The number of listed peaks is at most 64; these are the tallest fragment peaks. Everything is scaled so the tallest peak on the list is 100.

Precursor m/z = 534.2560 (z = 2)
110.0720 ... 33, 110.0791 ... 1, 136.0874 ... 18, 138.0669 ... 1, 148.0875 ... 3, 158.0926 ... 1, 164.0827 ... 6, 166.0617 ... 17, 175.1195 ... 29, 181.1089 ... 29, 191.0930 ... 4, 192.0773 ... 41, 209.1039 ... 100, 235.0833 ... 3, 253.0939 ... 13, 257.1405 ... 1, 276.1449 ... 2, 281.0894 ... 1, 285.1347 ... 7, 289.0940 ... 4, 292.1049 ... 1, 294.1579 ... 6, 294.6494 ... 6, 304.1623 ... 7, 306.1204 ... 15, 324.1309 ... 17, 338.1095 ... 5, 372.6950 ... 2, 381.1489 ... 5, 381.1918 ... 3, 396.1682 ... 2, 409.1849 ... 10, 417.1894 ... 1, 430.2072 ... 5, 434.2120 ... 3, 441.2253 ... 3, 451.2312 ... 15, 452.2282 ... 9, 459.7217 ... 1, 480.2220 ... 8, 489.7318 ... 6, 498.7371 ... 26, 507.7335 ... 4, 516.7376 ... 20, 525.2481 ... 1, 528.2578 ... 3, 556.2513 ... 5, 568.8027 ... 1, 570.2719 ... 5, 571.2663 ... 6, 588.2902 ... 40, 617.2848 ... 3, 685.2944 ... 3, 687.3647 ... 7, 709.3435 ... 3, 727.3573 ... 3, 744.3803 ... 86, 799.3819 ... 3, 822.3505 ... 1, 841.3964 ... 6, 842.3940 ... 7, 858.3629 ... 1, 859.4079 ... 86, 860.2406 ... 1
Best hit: AHDGVHFER, secure, 99%
Modifications: none
Molecular formula: C46H66N16O14
Calculated monoisotopic mass: 1066.4944 Da
Precursor mass error: +2.8 ppm
Explained intensity: 78%
Protein: Phosphoethanolamine/phosphocholine phosphatase (PHOSPHO1, Q8TCT1)
Residues: 189-197
Residues whose order the peaks leave open: none
Marked peaks:
175.1195 → y1
304.1623 → y2
451.2312 → y3
588.2902 → y4
294.6494 → y4++
687.3647 → y5
744.3803 → y6
372.6950 → y6++
859.4079 → y7
430.2072 → y7++
498.7371 → y8++
209.1039 → b2
324.1309 → b3
381.1489 → b4
480.2220 → b5
617.2848 → b6
158.0926 → y1-NH3
571.2663 → y4-NH3
727.3573 → y6-NH3
841.3964 → y7-H2O
489.7318 → y8-H2O++
191.0930 → b2-H2O
306.1204 → b3-H2O
181.1089 → a2
452.2282 → a5
525.2481 → prec-H2O++
253.0939 → HD internal
257.1405 → HF-CO internal
285.1347 → HF internal
294.1579 → GVH internal
409.1849 → HDGV internal
441.2253 → GVHF internal
110.0720 → Imm-H

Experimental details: The sample is from Homo sapiens. Digestion protease: trypsin. Dissociation method: HCD.